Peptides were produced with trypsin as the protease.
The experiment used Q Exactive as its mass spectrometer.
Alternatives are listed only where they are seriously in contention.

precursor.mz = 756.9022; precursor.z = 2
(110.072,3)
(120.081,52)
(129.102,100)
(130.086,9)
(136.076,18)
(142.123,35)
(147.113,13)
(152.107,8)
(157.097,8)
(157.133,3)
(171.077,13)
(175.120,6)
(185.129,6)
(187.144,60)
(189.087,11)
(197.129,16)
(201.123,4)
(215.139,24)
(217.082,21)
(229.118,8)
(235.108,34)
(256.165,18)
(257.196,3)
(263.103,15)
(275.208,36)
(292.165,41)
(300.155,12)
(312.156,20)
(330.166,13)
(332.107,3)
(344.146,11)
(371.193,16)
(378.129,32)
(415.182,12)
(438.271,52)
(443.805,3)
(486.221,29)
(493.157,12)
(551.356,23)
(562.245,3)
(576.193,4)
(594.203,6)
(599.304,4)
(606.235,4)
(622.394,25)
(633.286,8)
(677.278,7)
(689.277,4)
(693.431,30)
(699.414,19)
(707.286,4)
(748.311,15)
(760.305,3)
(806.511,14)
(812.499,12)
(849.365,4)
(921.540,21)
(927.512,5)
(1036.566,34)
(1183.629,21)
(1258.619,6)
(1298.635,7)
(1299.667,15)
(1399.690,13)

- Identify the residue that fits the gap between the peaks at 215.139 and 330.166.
  That is a gap of 115.027, so it matches aspartate (D) (residue mass 115.027).

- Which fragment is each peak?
  129.102 → y1-H2O
187.144 → a2
438.271 → y3
120.081 → Imm-F
292.165 → internal-YK
275.208 → y2
1036.566 → y9
235.108 → internal-DF-CO
378.129 → internal-DFD
693.431 → y6
622.394 → y5
215.139 → b2
551.356 → y4
921.540 → y8
1183.629 → y10
217.082 → internal-TD
312.156 → b3-H2O
136.076 → Imm-Y
256.165 → internal-LAA
197.129 → b2-H2O
371.193 → internal-DLAA
263.103 → internal-DF
806.511 → y7
147.113 → y1
330.166 → b3
300.155 → internal-DLA
415.182 → internal-DDLA
493.157 → internal-DFDD
189.087 → internal-TD-CO
344.146 → internal-DDL
130.086 → y1-NH3
229.118 → internal-DL
185.129 → internal-LA
201.123 → internal-DL-CO
689.277 → b6-H2O
707.286 → b6
157.133 → internal-LA-CO
257.196 → y2-H2O

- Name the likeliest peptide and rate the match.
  {"ITDFDDLAAIYKK": "99%"}

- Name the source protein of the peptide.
  Cytoplasmic filament protein A (cfpA, Q9RR47, Treponema phagedenis), residues 436 to 448.